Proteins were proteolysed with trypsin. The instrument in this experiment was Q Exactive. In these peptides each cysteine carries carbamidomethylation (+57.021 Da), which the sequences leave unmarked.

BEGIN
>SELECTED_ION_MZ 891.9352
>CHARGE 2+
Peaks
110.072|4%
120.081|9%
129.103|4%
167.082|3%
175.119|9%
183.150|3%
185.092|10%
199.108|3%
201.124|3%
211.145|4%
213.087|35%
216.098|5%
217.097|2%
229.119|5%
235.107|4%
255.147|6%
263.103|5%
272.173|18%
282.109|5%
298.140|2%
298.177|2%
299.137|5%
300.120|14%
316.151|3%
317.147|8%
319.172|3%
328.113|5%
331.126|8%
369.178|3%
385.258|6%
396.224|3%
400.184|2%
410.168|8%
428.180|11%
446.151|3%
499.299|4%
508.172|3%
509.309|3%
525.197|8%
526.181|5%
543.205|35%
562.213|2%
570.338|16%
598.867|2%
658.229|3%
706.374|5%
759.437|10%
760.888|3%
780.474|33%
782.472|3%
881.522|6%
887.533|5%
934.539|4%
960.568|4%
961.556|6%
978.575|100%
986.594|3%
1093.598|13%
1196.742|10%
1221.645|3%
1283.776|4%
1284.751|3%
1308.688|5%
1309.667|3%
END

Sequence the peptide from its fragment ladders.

Converting the precursor at m/z 891.9352 (2+) to neutral mass gives 1781.856 Da.

The y-ion series, read from the C-terminus, with a start of 19.018 (water plus a proton):
y1 175.119: +156.101 = R
y2 272.173: +97.054 = P
y3 385.258: +113.085 = L/I
y4 499.299: +114.041 = N
y5 570.338: +71.039 = A
y7 780.474: +210.136 = a gap that fits L/I + P (order open)
y8 881.522: +101.048 = T
y9 978.575: +97.053 = P
y10 1093.598: +115.023 = D
y11 1221.645: +128.047 = Q
y12 1308.688: +87.043 = S
Between the last y ion and the whole peptide (MH+): 474.18 = a stretch of undetermined residues

Stepping through the b ions from the N-terminus, beginning from a proton (1.007):
b2 263.103: +262.096 = a gap that fits D + F, or M + M (order open)
b ion 562.213: +299.110 = a stretch of undetermined residues

The complement of y 1308.688 lies 212.08 from b 263.103: a gap that fits D + P (order open)

Result: <262.096><212.08>SQDPT<210.136>ANLPR, incomplete where a mass is shown. L stands for leucine or isoleucine, which have the same mass.

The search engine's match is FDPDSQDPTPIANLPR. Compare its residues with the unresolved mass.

FD accounts for the 262.096 gap (calc. 262.095).
PD accounts for the 212.08 gap (calc. 212.080).
PI accounts for the 210.136 gap (calc. 210.137).
Its calculated mass is 1781.858 Da, and the precursor gives 1781.856.

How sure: 99%
Peak annotations:
120.081 → imm. F
175.119 → y1
183.150 → int. PI-CO
185.092 → int. DP-CO
199.108 → int. PT
211.145 → int. PI
213.087 → int. DP
216.098 → int. SQ
235.107 → a2
255.147 → y2-NH3
263.103 → b2
272.173 → y2
282.109 → int. PDS-H2O
300.120 → int. PDS
328.113 → int. DPD
331.126 → int. DSQ
385.258 → y3
396.224 → int. PIAN
428.180 → int. PDSQ
446.151 → int. DSQD
499.299 → y4
509.309 → int. PIANL
543.205 → int. PDSQD
562.213 → b5
570.338 → y5
760.888 → y14^2
780.474 → y7
881.522 → y8
960.568 → y9-H2O
961.556 → y9-NH3
978.575 → y9
1093.598 → y10
1221.645 → y11
1308.688 → y12